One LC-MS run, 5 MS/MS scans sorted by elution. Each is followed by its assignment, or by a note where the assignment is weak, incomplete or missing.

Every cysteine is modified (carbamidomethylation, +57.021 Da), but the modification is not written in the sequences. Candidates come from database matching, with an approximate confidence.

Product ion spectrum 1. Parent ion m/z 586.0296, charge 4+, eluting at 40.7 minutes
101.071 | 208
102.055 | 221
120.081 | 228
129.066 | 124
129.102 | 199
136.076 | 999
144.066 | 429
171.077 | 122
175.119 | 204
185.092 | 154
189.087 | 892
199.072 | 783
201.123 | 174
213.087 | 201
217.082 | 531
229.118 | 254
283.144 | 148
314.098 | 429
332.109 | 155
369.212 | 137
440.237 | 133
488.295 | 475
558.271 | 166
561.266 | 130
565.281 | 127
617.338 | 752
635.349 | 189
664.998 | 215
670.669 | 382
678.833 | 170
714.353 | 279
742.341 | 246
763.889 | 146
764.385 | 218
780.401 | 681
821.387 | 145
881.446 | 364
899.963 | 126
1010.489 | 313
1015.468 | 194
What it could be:
  DTDPDSKPFSLQETYEAKRN, 90%
Precursor mass error: +1.0 ppm
Bond coverage: 7 of 19
Labelled peaks:
  101.071 Imm-Q
  102.055 Imm-E
  120.081 Imm-F
  136.076 Imm-Y
  185.092 int DP-CO
  189.087 a2
  199.072 b2-H2O
  201.123 int SL
  213.087 int DP
  217.082 b2
  314.098 b3-H2O
  332.109 b3
  488.295 y4
  561.266 y9-NH3 2+
  617.338 y5
  670.669 y17 3+
  780.401 y6
  881.446 y7
  1010.489 y8

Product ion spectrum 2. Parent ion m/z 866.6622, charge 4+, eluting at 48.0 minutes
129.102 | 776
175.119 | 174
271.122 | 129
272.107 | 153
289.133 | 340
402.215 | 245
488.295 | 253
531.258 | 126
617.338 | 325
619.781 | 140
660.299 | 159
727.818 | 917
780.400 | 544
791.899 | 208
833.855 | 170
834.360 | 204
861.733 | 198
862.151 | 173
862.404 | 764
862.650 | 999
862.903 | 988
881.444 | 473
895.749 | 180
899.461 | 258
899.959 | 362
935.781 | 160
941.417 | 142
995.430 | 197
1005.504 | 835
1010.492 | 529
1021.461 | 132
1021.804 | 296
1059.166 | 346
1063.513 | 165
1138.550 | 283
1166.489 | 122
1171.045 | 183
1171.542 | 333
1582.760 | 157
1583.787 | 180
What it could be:
  CKLEEMGFKDTDPDSKPFSLQETYEAKRN, 99%
Precursor mass error: +3.6 ppm
Bond coverage: 17 of 28
Labelled peaks:
  271.122 b2-H2O
  272.107 b2-NH3
  289.133 b2
  402.215 b3
  488.295 y4
  531.258 b4
  617.338 y5
  619.781 b10 2+
  660.299 b5
  727.818 b12 2+
  780.400 y6
  791.899 y13 2+
  833.855 b14 2+
  834.360 b14 2+ iso1
  861.733 b22 3+
  862.151 parent-H2O 4+
  862.404 parent-NH3 4+
  862.650 parent-NH3 4+ iso1
  862.903 parent-NH3 4+ iso2
  881.444 y7
  899.461 y15 2+
  899.959 y15 2+ iso1
  941.417 b16 2+
  995.430 b8
  1005.504 y17 2+
  1010.492 y8
  1021.461 y26 3+
  1021.804 y26 3+ iso1
  1059.166 b27 3+
  1138.550 y9
  1171.045 y20 2+
  1171.542 y20 2+ iso1
  1582.760 y13

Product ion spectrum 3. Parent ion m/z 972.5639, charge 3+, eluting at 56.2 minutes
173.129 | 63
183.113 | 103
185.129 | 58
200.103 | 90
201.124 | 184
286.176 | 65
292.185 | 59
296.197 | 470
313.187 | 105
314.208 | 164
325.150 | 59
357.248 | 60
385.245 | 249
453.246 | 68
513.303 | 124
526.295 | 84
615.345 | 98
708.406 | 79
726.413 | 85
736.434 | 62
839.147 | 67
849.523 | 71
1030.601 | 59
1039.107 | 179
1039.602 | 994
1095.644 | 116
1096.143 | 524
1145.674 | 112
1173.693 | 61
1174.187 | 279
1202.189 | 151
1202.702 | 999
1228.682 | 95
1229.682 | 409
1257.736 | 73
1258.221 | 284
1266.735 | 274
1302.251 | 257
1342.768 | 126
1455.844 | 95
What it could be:
  VTIAQGGVLPNIQAVLLPKKTESHHHK, 90%
Precursor mass error: +6.6 ppm
Bond coverage: 5 of 26
Protein match: Histone H2A type 1-A (H2AC1, Q96QV6)
Labelled peaks:
  173.129 a2
  183.113 b2-H2O
  201.124 b2
  286.176 int TIA
  296.197 b3-H2O
  313.187 int IAQ
  314.208 b3
  357.248 a4
  385.245 b4
  453.246 int PNIQ
  513.303 b5
  708.406 b8-H2O
  726.413 b8
  1095.644 y19 2+
  1145.674 b12-H2O
  1202.189 y22 2+

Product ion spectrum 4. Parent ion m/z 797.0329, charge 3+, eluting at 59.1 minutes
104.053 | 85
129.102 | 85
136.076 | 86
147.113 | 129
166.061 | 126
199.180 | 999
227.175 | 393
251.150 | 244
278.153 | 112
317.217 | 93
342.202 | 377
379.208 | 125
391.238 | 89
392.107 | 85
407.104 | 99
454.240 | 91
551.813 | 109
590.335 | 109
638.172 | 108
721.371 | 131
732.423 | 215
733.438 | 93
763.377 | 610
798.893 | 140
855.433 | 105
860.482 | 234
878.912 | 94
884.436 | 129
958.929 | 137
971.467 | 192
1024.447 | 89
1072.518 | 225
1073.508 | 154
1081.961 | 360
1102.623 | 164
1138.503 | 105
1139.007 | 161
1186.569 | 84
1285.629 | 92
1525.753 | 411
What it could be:
  ILDMCCAPGGKTSYMAQLMKN, 90%
Precursor mass error: +0.0 ppm
Bond coverage: 8 of 20
Protein match: 28S rRNA (cytosine(4447)-C(5))-methyltransferase (NOP2, P46087)
Labelled peaks:
  104.053 Imm-M
  136.076 Imm-Y
  199.180 a2
  227.175 b2
  342.202 b3
  392.107 int CCA
  407.104 int DMC
  763.377 y14 2+
  798.893 y15 2+
  878.912 y16 2+
  958.929 y17 2+
  1024.447 y18 2+
  1081.961 y19 2+
  1138.503 y20 2+
  1139.007 y20 2+ iso1
  1186.569 y10
  1525.753 y14

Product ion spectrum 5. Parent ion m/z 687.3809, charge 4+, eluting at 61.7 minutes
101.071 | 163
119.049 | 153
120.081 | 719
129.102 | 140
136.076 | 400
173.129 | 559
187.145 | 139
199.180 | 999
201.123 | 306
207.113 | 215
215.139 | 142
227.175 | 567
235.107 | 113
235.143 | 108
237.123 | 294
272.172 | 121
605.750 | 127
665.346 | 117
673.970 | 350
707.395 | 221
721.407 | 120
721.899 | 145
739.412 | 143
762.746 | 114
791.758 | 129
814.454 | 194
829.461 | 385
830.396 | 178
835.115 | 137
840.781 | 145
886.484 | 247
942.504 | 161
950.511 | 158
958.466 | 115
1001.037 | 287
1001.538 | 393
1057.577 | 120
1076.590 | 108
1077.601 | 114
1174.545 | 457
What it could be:
  LLFSATLTQNPEKLQQ(+0.98)LGLHQPRL, 35%
  LLFSATLTQNPEKLQ(+0.98)QLGLHQPRL, 30%
  LLFSATLTQNPEKLQQLGLHQ(+0.98)PRL, 20%
Same sequence; the site is what is uncertain.
Protein match: ATP-dependent RNA helicase DDX51 (DDX51, Q8N8A6)
Labelled peaks, taking the likeliest candidate:
  101.071 Imm-Q
  120.081 Imm-F
  199.180 a2
  227.175 b2
  762.746 y20 3+
  791.758 y21 3+
  829.461 y14 2+
  840.781 y22 3+
  886.484 y15 2+
  950.511 y16 2+
  1001.037 y17 2+
  1001.538 y17 2+ iso1
  1057.577 y18 2+

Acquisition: This sample is of Homo sapiens origin. Conditions of this sample: strain: Jurkat; extract: K-GG peptide immunoprecipitation; method: SILAC triple labelling (light/medium/heavy), basic reversed-phase fractionation; fraction: basic reversed-phase fraction 2. Acquired with HCD fragmentation.